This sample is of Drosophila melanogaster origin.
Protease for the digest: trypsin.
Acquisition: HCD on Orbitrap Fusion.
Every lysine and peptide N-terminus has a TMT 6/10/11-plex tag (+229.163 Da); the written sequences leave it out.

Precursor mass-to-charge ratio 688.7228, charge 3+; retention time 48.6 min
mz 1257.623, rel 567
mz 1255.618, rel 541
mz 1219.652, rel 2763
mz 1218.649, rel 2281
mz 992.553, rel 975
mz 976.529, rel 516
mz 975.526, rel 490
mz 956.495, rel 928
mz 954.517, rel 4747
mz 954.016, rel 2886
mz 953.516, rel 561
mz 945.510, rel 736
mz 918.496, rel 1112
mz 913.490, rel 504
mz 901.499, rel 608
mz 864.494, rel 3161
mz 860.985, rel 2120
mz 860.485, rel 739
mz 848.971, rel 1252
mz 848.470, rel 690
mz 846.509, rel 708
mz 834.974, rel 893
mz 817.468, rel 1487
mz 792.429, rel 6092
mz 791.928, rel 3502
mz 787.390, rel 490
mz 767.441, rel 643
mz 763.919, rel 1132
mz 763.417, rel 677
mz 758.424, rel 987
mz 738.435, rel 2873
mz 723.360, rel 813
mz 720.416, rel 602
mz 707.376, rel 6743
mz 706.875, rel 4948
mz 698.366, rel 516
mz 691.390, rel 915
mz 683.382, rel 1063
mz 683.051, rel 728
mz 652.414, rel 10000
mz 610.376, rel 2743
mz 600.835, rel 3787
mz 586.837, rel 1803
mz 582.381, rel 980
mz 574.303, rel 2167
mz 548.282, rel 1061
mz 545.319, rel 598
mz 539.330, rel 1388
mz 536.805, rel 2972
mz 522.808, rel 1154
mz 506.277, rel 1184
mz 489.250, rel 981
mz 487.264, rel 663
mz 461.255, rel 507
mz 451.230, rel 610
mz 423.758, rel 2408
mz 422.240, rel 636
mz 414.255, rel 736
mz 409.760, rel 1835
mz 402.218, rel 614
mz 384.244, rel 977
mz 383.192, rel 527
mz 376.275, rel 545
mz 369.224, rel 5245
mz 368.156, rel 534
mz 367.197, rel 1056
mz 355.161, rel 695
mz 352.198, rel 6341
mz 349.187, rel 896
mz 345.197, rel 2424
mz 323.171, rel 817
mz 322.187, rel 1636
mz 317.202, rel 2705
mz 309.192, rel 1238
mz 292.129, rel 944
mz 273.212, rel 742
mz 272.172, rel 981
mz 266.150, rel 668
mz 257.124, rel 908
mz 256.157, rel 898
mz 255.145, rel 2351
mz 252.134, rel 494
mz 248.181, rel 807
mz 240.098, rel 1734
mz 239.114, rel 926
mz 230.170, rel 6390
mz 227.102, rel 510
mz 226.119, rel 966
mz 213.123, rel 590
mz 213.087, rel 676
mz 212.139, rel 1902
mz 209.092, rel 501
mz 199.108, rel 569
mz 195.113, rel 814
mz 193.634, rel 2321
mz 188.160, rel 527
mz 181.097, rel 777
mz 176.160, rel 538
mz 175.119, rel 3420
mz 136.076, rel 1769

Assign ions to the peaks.
y1 175.119
y2 272.172
y3 369.224
y5 539.330
y6 652.414
y7 767.441
y8 864.494
y9 992.553
y11 1218.649
y14²⁺ 860.485
b1 345.197
b2 402.218
b3 489.250
b4 846.509
b4²⁺ 423.758
b6²⁺ 536.805
b7²⁺ 600.835
b9²⁺ 706.875
b10²⁺ 763.417
b11²⁺ 791.928
b12²⁺ 848.470
y2-NH3 255.145
y3-NH3 352.198
y9-NH3 975.526
b9-NH3²⁺ 698.366
a1 317.202
a3 461.255
precursor-NH3³⁺ 683.051
int PP 195.113
int PE-CO 199.108
int PE-H2O 209.092
int PD 213.087
int QP 226.119
int PE 227.102
int PEQ 355.161
int PDLG 383.192
whole tag 230.170
precursor-NH3³⁺ 13C 683.382
b9²⁺ 13C 707.376
b10²⁺ 13C 763.919
b11²⁺ 13C 792.429
b12²⁺ 13C 848.971
y9-NH3 13C 976.529
y11 13C 1219.652

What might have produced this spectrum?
{"DGSKPEQPDLGIPPR": "firm"}
Apparently also in the isolation window: AASDIAM[+15.9949]NDLPPTHPIR [z=3] - b4 574.303, y6 720.416, b6 758.424, y7 817.468